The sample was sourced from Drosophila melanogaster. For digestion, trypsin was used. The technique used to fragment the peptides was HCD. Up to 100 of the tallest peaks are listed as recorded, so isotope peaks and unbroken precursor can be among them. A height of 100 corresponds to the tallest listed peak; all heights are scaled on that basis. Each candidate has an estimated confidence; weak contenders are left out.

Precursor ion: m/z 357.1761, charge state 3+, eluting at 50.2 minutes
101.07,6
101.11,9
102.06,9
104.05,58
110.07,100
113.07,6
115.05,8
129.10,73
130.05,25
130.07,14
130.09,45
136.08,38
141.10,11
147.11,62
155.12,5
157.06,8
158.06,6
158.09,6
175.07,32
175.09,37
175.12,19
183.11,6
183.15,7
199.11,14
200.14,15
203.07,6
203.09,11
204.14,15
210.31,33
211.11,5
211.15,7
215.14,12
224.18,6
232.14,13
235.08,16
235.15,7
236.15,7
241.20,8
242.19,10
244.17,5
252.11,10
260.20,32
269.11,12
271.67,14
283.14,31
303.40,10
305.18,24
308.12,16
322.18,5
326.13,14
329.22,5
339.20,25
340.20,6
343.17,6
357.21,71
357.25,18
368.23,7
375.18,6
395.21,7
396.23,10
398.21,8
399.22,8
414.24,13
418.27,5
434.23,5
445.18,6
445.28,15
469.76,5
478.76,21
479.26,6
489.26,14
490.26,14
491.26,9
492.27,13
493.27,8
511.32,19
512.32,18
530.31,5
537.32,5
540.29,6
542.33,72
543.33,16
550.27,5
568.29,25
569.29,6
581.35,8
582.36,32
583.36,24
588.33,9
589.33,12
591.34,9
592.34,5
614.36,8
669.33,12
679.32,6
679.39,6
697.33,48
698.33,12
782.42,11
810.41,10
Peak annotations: 101.07 is imm Q, 101.11 is imm K, 104.05 is imm M, 110.07 is imm H, 129.10 is y1-18, 130.09 is y1-17, 147.11 is y1, 175.07 is a2, 203.07 is b2, 242.19 is y2-18, 260.20 is y2, 271.67 is y5(2+), 283.14 is int. PGQ, 326.13 is int. GMH, 340.20 is y6(2+), 434.23 is y8(2+), 445.28 is y4, 542.33 is y5, 543.33 is y5+i, 679.39 is y6
Likeliest peptide: DSGMHPGQLK 0.99
Molecular formula: C44H72N14O15S
Theoretical neutral mass: 1068.5022 Da
Intensity explained: 37%
Backbone bonds with an ion: 6 of 9
From protein: Pyrroline-5-carboxylate reductase (P5cr-2, Q9VEJ3)
Taxon: Drosophila melanogaster
Neutral mass: 1068.506 Da
Residues the ladder does not order: D1-S2, G3-M4, G7-Q8